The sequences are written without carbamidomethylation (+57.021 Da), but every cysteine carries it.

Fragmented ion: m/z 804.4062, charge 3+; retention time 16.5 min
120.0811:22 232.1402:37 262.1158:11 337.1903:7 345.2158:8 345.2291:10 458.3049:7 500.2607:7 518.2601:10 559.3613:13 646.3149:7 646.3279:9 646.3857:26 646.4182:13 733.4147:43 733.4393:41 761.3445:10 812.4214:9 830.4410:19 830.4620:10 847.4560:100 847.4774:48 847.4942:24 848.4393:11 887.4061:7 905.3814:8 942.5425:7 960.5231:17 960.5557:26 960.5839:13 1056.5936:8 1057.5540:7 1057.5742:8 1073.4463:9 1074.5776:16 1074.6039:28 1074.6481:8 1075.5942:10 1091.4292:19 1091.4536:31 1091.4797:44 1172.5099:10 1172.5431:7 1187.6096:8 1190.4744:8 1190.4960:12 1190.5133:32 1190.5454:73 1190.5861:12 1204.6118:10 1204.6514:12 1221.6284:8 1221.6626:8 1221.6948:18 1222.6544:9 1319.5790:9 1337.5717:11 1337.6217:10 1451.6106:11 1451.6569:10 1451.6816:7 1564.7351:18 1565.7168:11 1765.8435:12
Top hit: VGPTYQDGSGEVFNLNSSTLIGR
P(correct): 0.99
Alternative assignments: none found
PTMs: none
Formula: C104H163N29O37
Monoisotopic mass: 2410.1765 Da
Mass error: +8.4 ppm
Share of listed intensity explained: 54%
Cleavages seen: 14 of 22
Observed mass: 2410.197 Da
Order not fixed by the main ion series: V1-Y5, G8-E11, G22-R23
Explained peaks:
120.0811 22 immonium F
232.1402 37 y_2
262.1158 11 int(FN)
337.1903 7 b_4-H2O
345.2158 8 unknown
345.2291 10 y_3
458.3049 7 y_4
500.2607 7 unknown
518.2601 10 b_5
559.3613 13 y_5
646.3149 7 b_6
646.3279 9 unknown
646.3857 26 y_6
646.4182 13 unknown
733.4147 43 y_7
733.4393 41 unknown
761.3445 10 b_7
812.4214 9 unknown
830.4410 19 y_8-NH3
830.4620 10 unknown
847.4560 100 y_8
847.4774 48 unknown
847.4942 24 unknown
848.4393 11 unknown
887.4061 7 b_9-H2O
905.3814 8 unknown
942.5425 7 y_9-H2O
960.5231 17 unknown
960.5557 26 y_9
960.5839 13 unknown
1056.5936 8 y_10-H2O
1057.5540 7 y_10-NH3
1057.5742 8 unknown
1073.4463 9 b_11-H2O
1074.5776 16 y_10
1074.6039 28 unknown
1074.6481 8 unknown
1075.5942 10 unknown
1091.4292 19 unknown
1091.4536 31 b_11
1091.4797 44 unknown
1172.5099 10 b_12-H2O
1172.5431 7 unknown
1187.6096 8 unknown
1190.4744 8 unknown
1190.4960 12 unknown
1190.5133 32 unknown
1190.5454 73 b_12
1190.5861 12 unknown
1204.6118 10 unknown
1204.6514 12 y_11-NH3
1221.6284 8 unknown
1221.6626 8 y_11
1221.6948 18 unknown
1222.6544 9 unknown
1319.5790 9 b_13-H2O
1337.5717 11 unknown
1337.6217 10 b_13
1451.6106 11 unknown
1451.6569 10 b_14
1451.6816 7 unknown
1564.7351 18 b_15
1565.7168 11 unknown
1765.8435 12 y_17

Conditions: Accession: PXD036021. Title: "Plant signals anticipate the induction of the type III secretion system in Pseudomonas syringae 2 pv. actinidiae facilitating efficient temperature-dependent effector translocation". Sample: Pseudomonas syringae. enzyme=trypsin. Recorded on TripleTOF 5600.